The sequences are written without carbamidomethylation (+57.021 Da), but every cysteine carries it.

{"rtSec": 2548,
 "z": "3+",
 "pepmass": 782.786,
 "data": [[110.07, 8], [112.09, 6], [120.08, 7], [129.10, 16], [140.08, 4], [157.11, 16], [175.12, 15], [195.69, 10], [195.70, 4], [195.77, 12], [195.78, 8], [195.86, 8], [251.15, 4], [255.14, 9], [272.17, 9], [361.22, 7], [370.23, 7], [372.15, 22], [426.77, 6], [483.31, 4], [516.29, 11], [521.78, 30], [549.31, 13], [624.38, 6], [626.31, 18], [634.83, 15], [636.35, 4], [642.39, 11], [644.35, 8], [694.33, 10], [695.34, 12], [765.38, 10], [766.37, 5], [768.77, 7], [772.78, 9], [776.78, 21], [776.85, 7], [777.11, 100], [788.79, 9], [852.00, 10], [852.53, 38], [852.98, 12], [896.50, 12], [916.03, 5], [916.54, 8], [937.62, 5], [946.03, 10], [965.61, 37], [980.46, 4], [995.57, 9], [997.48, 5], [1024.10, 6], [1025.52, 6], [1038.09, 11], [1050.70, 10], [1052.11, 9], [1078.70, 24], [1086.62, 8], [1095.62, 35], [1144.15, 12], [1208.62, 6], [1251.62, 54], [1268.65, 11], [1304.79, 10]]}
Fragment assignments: 175.12 [y1+] | 272.17 [y2+] | 516.29 [y4+] | 644.35 [y5+] | 521.78 [y8++] | 1268.65 [y10+] | 634.83 [y10++] | 852.98 [y14++] | 896.50 [y15++] | 946.03 [y16++] | 995.57 [y17++] | 1052.11 [y18++] | 1095.62 [y19++] | 642.39 [b6+] | 370.23 [b7++] | 852.53 [b8+] | 426.77 [b8++] | 965.61 [b9+] | 483.31 [b9++] | 1078.70 [b10+] | 1304.79 [b12+] | 852.00 [b15++] | 916.03 [b16++] | 1038.09 [b18++] | 1086.62 [b19++] | 157.11 [y1-H2O+] | 255.14 [y2-NH3+] | 1025.52 [y8-NH3+] | 1251.62 [y10-NH3+] | 626.31 [y10-NH3++] | 624.38 [b6-H2O+] | 361.22 [b7-H2O++] | 937.62 [a9+] | 1050.70 [a10+] | 776.78 [precursor-H2O+++] | 777.11 [precursor-NH3+++] | 372.15 [internal ENQ] | 112.09 [immonium R-NH3] | 120.08 [immonium F] | 916.54 [b16++ M+1]
First choice: RSIVVSPILIPENQRQPFPR
Probability: 99%
Modifications: none | Formula: C106H176N32O28 | Matched intensity: 77% | Cleavages seen: 15 of 19 | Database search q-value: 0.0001 | Organism: Homo sapiens

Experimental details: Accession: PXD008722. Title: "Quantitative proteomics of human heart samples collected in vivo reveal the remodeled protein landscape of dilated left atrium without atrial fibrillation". The sample under study is from Homo sapiens. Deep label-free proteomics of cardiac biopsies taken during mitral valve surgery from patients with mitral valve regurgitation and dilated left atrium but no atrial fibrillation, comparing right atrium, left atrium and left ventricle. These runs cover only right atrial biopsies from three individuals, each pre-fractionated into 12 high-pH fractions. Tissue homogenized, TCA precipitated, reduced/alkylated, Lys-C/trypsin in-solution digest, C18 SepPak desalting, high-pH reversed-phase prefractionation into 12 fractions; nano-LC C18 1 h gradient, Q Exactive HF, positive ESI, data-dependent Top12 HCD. Sample conditions: material: right atrium biopsy; clinical group: mitral valve regurgitation; fraction: 6. Digestion was done with trypsin. The data were collected using HCD fragmentation.